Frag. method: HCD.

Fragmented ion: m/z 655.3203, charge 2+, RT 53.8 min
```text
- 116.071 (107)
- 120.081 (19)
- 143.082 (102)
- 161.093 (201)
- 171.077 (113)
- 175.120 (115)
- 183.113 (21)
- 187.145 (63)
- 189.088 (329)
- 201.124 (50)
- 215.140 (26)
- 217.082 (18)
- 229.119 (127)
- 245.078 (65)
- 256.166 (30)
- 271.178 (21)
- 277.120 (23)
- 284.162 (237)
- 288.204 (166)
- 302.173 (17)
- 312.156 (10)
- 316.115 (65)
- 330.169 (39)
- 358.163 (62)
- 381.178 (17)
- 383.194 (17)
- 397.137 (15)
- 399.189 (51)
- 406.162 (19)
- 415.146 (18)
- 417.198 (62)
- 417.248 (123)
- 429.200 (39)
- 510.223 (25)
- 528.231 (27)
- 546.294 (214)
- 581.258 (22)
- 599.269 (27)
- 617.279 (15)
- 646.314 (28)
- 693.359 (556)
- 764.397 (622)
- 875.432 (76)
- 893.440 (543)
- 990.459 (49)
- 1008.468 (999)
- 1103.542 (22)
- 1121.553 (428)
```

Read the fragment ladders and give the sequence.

With m/z 655.3203 and charge 2+, the precursor has a neutral mass of 1308.626 Da.

The y series goes from the C-terminus, and its starting value is water plus a proton (19.018):
y1 175.120: +156.102 = R
y2 288.204: +113.084 = L/I
y3 417.248: +129.044 = E
y4 546.294: +129.046 = E
y5 693.359: +147.065 = F
y6 764.397: +71.038 = A
y7 893.440: +129.043 = E
y8 1008.468: +115.028 = D
y9 1121.553: +113.085 = L/I
From: last y ion; to: whole peptide (MH+); difference: 188.08 = a gap that could be G + M, or S + T

b ladder, read from the N-terminal end, beginning with a proton (1.007):
b2 189.088: +188.081 = a gap that could be G + M, or S + T
b3 302.173: +113.085 = L/I
b4 417.198: +115.025 = D
b6 617.279: +200.081 = a gap that could be A + E

Sequence with mass gaps: {188.081}LDEAFEELR. Mass does not tell L from I, so L stands for either.

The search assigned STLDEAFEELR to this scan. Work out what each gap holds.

ST weighs 188.080, for the gap of 188.081.
The whole peptide comes to 1308.620 Da, against 1308.626 measured.

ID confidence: 99%
Annotation: 175.120 y1; 288.204 y2; 417.248 y3; 546.294 y4; 693.359 y5; 764.397 y6; 893.440 y7; 1008.468 y8; 1121.553 y9; 189.088 b2; 302.173 b3; 417.198 b4; 617.279 b6; 271.178 y2-NH3; 875.432 y7-H2O; 990.459 y8-H2O; 1103.542 y9-H2O; 171.077 b2-H2O; 284.162 b3-H2O; 399.189 b4-H2O; 528.231 b5-H2O; 599.269 b6-H2O; 161.093 a2; 646.314 parent-H2O^2+; 187.145 internal TL-CO; 201.124 internal LD-CO; 215.140 internal TL; 217.082 internal DE-CO; 229.119 internal LD; 245.078 internal DE; 277.120 internal FE; 312.156 internal TLD-H2O; 316.115 internal DEA; 330.169 internal TLD; 358.163 internal LDE; 406.162 internal FEE; 429.200 internal LDEA; 120.081 imm(F)